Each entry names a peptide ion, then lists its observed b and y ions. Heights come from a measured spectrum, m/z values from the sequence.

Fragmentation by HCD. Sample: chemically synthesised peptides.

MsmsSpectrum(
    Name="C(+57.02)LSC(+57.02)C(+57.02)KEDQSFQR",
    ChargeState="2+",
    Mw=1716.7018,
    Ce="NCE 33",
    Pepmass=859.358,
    x=[1444.594, 1357.562, 1197.532, 1037.501, 909.406, 780.363, 722.801, 665.337, 537.278, 361.154, 274.122, 175.119],
    abundance=[29, 21, 27, 49, 83, 60, 100, 74, 23, 27, 44, 28],
    annotation=["y11", "y10", "y9", "y8", "y7", "y6", "y11++", "y5", "y4", "b3", "b2", "y1"]
)

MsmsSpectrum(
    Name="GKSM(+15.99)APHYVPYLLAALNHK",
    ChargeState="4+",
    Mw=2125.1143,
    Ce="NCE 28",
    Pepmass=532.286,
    x=[1247.588, 987.472, 888.403, 879.541, 772.900, 766.457, 737.382, 690.372, 680.840, 653.373, 647.673, 624.298, 619.866, 582.336, 570.332, 542.766, 513.621, 511.299, 494.239, 491.923, 491.228, 454.229, 444.705, 398.215, 383.732, 363.174, 327.190, 291.672, 284.172, 186.124, 147.113],
    abundance=[3, 17, 2, 4, 5, 30, 23, 3, 100, 81, 22, 93, 2, 46, 6, 24, 2, 22, 29, 3, 2, 4, 5, 8, 18, 5, 19, 6, 5, 7, 8],
    annotation=["b11", "b9", "b8", "y8", "b14++", "y7", "b13++", "y18+++", "b12++", "y6", "y17+++", "b11++", "y11++", "y5", "y10++", "b10++", "y13+++", "y4", "b9++", "b13+++", "b5", "b12+++", "b8++", "y3", "y7++", "b7++", "y6++", "y5++", "y2", "b2", "y1"]
)

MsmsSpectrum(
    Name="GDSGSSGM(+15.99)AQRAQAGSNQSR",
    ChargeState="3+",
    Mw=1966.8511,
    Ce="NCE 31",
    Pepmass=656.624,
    x=[918.439, 898.409, 854.893, 847.402, 826.382, 782.866, 739.350, 719.343, 710.839, 648.306, 637.321, 601.803, 537.774, 404.141, 317.109, 260.088, 173.056],
    abundance=[12, 30, 59, 11, 57, 100, 91, 39, 23, 21, 45, 25, 32, 11, 7, 12, 14],
    annotation=["y9", "y18++", "y17++", "y8", "y16++", "y15++", "y14++", "y7", "y13++", "y6", "y12++", "y11++", "y10++", "b5", "b4", "b3", "b2"]
)

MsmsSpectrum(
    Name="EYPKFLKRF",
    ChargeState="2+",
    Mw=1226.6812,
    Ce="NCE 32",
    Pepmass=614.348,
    x=[935.583, 838.530, 710.435, 563.366, 549.827, 531.808, 468.295, 450.282, 419.769, 355.721, 322.187, 293.113, 166.086],
    abundance=[60, 26, 66, 21, 14, 9, 100, 7, 14, 2, 5, 7, 11],
    annotation=["y7", "y6", "y5", "y4", "y8++", "b8++", "y7++", "y3", "y6++", "y5++", "y2", "b2", "y1"]
)

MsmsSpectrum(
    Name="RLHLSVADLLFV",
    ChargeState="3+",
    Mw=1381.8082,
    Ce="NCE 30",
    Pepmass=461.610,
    x=[1118.668, 1005.584, 892.500, 777.473, 706.436, 607.367, 520.335, 503.296, 446.754, 407.251, 389.240, 353.722, 304.187, 265.155, 118.086],
    abundance=[4, 16, 33, 1, 1, 3, 3, 13, 100, 2, 5, 4, 3, 20, 10],
    annotation=["b10", "b9", "b8", "b7", "b6", "b5", "b4", "b9++", "b8++", "b3", "b7++", "b6++", "b5++", "y2", "y1"]
)

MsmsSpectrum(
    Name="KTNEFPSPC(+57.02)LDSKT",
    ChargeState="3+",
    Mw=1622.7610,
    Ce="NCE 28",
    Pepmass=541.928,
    x=[1061.472, 1004.472, 907.419, 820.387, 804.389, 723.334, 717.357, 620.304, 576.274, 563.304, 531.240, 502.740, 473.235, 454.213, 451.224, 450.219, 410.697, 402.698, 362.171, 359.182, 344.193, 335.193, 310.656, 282.155, 248.160, 237.121, 230.150, 120.066],
    abundance=[3, 6, 8, 73, 49, 20, 2, 100, 5, 25, 3, 15, 32, 2, 7, 18, 100, 11, 1, 11, 2, 18, 5, 3, 5, 1, 2, 14],
    annotation=["b9", "y9", "y8", "y7", "b7", "y6", "b6", "b5", "y10++", "y5", "b9++", "y9++", "b4", "y8++", "b8++", "y4", "y7++", "b7++", "y6++", "b6++", "b3", "y3", "b5++", "y5++", "y2", "b4++", "b2", "y1"]
)

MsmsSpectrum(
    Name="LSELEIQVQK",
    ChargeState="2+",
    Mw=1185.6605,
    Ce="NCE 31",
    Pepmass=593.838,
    x=[1073.584, 986.552, 857.509, 813.435, 744.425, 685.377, 615.382, 572.293, 502.298, 493.779, 443.250, 429.258, 374.240, 330.166, 275.171, 201.123, 147.113],
    abundance=[67, 64, 75, 4, 100, 7, 72, 17, 57, 2, 13, 7, 41, 54, 33, 70, 38],
    annotation=["y9", "y8", "y7", "b7", "y6", "b6", "y5", "b5", "y4", "y8++", "b4", "y7++", "y3", "b3", "y2", "b2", "y1"]
)

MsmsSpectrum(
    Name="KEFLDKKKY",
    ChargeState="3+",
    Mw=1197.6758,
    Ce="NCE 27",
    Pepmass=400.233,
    x=[681.393, 633.324, 566.366, 535.798, 471.276, 438.271, 310.176, 283.687, 182.081],
    abundance=[28, 28, 12, 48, 25, 25, 20, 100, 23],
    annotation=["y5", "b5", "y4", "y8++", "y7++", "y3", "y2", "y4++", "y1"]
)

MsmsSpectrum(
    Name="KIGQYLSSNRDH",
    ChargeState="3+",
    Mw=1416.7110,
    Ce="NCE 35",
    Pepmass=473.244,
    x=[1176.539, 1119.518, 991.459, 828.396, 715.312, 703.414, 645.315, 631.828, 628.280, 590.330, 588.773, 574.315, 541.248, 496.233, 427.266, 427.205, 414.702, 395.727, 358.160, 314.644, 299.208, 271.128, 271.104, 242.186, 214.106, 156.077],
    abundance=[2, 1, 16, 26, 100, 3, 9, 5, 36, 29, 21, 4, 11, 11, 14, 4, 8, 1, 15, 7, 1, 1, 4, 5, 1, 45],
    annotation=["y10", "y9", "y8", "y7", "y6", "b6", "y11++", "b11++", "y5", "b5", "y10++", "b10++", "y4", "y8++", "b4", "y3", "y7++", "b7++", "y6++", "y5++", "b3", "y4++", "y2", "b2", "y3++", "y1"]
)

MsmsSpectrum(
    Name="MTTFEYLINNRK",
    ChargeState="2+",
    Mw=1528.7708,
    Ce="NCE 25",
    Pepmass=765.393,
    x=[1398.738, 1383.673, 1297.690, 1196.642, 1049.574, 999.486, 920.531, 886.401, 773.317, 757.468, 699.872, 692.340, 649.349, 644.384, 610.254, 598.825, 531.300, 525.291, 481.212, 460.769, 417.257, 334.143, 303.214, 233.095, 147.113],
    abundance=[5, 5, 23, 25, 51, 5, 81, 11, 12, 71, 42, 5, 100, 71, 21, 34, 65, 8, 9, 4, 13, 13, 5, 23, 7],
    annotation=["y11", "b11", "y10", "y9", "y8", "b8", "y7", "b7", "b6", "y6", "y11++", "b11++", "y10++", "y5", "b5", "y9++", "y4", "y8++", "b4", "y7++", "y3", "b3", "y2", "b2", "y1"]
)

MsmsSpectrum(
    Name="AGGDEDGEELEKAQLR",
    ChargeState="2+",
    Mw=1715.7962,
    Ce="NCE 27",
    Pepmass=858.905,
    x=[1542.692, 1301.549, 1287.654, 1172.627, 1115.605, 1102.417, 986.563, 973.375, 860.290, 857.520, 823.387, 794.876, 766.365, 744.436, 731.248, 708.852, 644.331, 615.394, 586.817, 545.184, 487.299, 430.157, 416.262, 301.114, 288.203, 186.087, 175.119],
    abundance=[11, 11, 42, 100, 18, 16, 58, 14, 15, 51, 44, 48, 16, 51, 13, 83, 49, 60, 60, 52, 59, 16, 24, 17, 9, 8, 26],
    annotation=["b15", "b13", "y11", "y10", "y9", "b11", "y8", "b10", "b9", "y7", "y15++", "y14++", "y13++", "y6", "b8", "y12++", "y11++", "y5", "y10++", "b6", "y4", "b5", "y3", "b4", "y2", "b3", "y1"]
)

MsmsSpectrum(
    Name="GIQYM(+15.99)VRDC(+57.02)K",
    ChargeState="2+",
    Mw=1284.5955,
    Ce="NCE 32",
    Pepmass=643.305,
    x=[1139.497, 1115.497, 987.439, 979.467, 864.440, 824.375, 708.339, 677.340, 614.794, 609.270, 578.271, 558.252, 494.223, 462.235, 422.170, 412.691, 307.143, 299.171, 171.113, 147.113],
    abundance=[4, 35, 77, 33, 3, 37, 2, 34, 7, 4, 29, 43, 9, 12, 6, 1, 100, 53, 42, 13],
    annotation=["b9", "y8", "y7", "b8", "b7", "y6", "b6", "y5", "y9++", "b5", "y4", "y8++", "y7++", "b4", "y3", "y6++", "y2", "b3", "b2", "y1"]
)

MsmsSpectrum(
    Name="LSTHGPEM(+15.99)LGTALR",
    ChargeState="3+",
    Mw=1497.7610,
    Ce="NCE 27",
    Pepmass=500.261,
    x=[1060.546, 1039.488, 1003.524, 982.466, 906.471, 869.382, 777.429, 722.347, 693.346, 649.830, 630.393, 599.306, 593.304, 570.771, 530.776, 520.247, 517.309, 502.266, 496.251, 491.737, 460.288, 439.230, 435.195, 361.677, 359.240, 315.700, 288.203, 230.648, 201.123, 175.119],
    abundance=[4, 1, 1, 2, 1, 28, 4, 17, 34, 11, 37, 8, 1, 1, 3, 2, 100, 1, 4, 4, 34, 3, 39, 4, 13, 1, 4, 1, 5, 6],
    annotation=["y10", "b10", "y9", "b9", "y8", "b8", "y7", "b7", "y13++", "y12++", "y6", "y11++", "b6", "b11++", "y10++", "b10++", "y5", "y9++", "b5", "b9++", "y4", "b4", "b8++", "b7++", "y3", "y6++", "y2", "y4++", "b2", "y1"]
)

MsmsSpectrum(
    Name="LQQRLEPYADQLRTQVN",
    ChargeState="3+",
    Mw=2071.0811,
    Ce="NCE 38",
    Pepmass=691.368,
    x=[1455.759, 1342.675, 1304.659, 1214.616, 1207.607, 1099.589, 1044.543, 1028.552, 973.506, 970.521, 920.987, 915.977, 865.489, 858.479, 856.958, 806.434, 768.436, 730.421, 728.383, 639.394, 617.337, 607.812, 550.298, 526.310, 514.780, 461.235, 433.248, 429.743, 384.722, 370.208, 360.188, 320.200, 263.658, 242.150, 232.129, 133.061],
    abundance=[2, 4, 4, 29, 5, 5, 21, 17, 28, 3, 47, 5, 18, 25, 11, 17, 98, 22, 1, 11, 21, 2, 4, 21, 3, 1, 18, 2, 10, 3, 2, 2, 4, 23, 17, 100],
    annotation=["b12", "b11", "y11", "b10", "y10", "b9", "y9", "b8", "y8", "b16++", "b15++", "y15++", "b7", "y7", "b14++", "b13++", "b6", "y6", "b12++", "b5", "y5", "b10++", "b9++", "b4", "b8++", "y4", "b7++", "y7++", "b6++", "b3", "y3", "b5++", "b4++", "b2", "y2", "y1"]
)